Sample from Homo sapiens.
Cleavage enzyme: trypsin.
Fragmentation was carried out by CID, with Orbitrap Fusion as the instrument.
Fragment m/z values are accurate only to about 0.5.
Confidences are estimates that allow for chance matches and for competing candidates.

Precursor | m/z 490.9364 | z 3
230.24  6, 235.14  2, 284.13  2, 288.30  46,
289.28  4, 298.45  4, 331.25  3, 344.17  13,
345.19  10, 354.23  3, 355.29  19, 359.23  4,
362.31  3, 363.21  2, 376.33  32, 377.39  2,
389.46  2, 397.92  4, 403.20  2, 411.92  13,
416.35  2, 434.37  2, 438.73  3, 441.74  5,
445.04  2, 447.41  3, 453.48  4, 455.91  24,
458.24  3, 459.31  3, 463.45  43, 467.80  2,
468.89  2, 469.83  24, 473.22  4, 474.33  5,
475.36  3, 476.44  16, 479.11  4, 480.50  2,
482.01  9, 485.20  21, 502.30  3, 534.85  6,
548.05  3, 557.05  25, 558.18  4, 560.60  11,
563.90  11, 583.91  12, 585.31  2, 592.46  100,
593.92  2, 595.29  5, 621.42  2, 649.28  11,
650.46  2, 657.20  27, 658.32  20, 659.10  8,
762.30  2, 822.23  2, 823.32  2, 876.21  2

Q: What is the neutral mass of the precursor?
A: The expression (m/z − 1.00728) × 3 evaluates to 1469.787 Da.

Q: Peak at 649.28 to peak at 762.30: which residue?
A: Delta = 113.02; match: leucine or isoleucine (L/I) (residue mass 113.08).

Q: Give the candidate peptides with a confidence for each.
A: (+229.16)-DLHNLM(+15.99)VDLR
Assignment confidence: very strong

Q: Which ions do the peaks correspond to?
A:
288.30	y2
403.20	y3
502.30	y4
649.28	y5
762.30	y6
438.73	y7^2
563.90	y9^2
376.33	y9^3
458.24	b2
595.29	b3
355.29	b4^2
411.92	b5^2
534.85	b7^2
592.46	b8^2
476.44	b6-H2O^2
650.46	y5 13C

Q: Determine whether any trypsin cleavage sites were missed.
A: There are none.

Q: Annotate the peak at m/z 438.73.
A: m/z 438.73 represents y7^2, namely the last 7 residues (NLMVDLR), charge 2+.

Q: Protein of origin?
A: Mitochondrial potassium channel (CCDC51, Q96ER9), residues 261 to 270.